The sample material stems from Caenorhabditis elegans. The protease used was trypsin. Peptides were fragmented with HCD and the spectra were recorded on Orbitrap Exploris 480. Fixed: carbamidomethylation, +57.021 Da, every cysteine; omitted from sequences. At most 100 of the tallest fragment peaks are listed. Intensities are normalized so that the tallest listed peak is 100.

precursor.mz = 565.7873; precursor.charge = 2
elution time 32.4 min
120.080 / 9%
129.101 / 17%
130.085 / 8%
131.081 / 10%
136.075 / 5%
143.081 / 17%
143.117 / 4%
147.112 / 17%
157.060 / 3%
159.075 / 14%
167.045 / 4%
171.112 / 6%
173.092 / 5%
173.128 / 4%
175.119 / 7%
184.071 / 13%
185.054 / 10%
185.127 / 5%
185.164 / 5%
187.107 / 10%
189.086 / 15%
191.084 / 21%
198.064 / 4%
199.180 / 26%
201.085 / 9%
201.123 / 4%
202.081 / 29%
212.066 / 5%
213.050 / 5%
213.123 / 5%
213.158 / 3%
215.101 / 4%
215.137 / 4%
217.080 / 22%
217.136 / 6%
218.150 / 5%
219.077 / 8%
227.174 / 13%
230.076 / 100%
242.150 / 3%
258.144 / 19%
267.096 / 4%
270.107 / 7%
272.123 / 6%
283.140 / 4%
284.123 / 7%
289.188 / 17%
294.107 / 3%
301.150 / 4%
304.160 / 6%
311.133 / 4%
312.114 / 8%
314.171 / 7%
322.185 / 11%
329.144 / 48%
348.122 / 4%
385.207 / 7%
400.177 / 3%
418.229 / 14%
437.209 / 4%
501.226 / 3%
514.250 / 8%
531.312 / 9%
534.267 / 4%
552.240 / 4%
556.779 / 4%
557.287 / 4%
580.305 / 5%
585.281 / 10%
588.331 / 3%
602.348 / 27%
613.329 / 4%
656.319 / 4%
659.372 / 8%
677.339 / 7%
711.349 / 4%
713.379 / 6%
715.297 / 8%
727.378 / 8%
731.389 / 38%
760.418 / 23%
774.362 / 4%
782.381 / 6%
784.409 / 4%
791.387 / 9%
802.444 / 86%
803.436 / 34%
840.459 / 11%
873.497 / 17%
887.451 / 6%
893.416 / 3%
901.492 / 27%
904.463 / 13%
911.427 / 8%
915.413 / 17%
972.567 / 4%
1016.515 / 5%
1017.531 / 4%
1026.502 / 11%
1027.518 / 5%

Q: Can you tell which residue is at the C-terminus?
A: Residue: lysine (K).

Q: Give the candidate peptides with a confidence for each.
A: NDVAEALEAAK 99%

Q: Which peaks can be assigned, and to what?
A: 230.08 b2; 329.14 b3; 731.39 y7; 202.08 a2; 602.35 y6; 901.49 y9; 143.08 internal AA; 129.10 y1-H2O; 147.11 y1; 289.19 y3; 418.23 y4; 187.11 internal DV-CO; 531.31 y5; 201.09 internal AE; 312.11 b3-NH3; 130.09 y1-NH3; 314.17 internal EAL; 385.21 internal AEAL; 272.12 internal AEA; 713.38 y7-H2O; 171.11 internal VA; 1016.52 y10; 218.15 y2; 173.09 internal AE-CO; 212.07 b2-H2O; 213.05 b2-NH3; 185.13 internal AL; 301.15 a3; 143.12 internal VA-CO; 201.12 y2-NH3; 311.13 b3-H2O; 215.10 internal DV; 784.41 y8-H2O; 556.78 prec-H2O(2+); 400.18 b4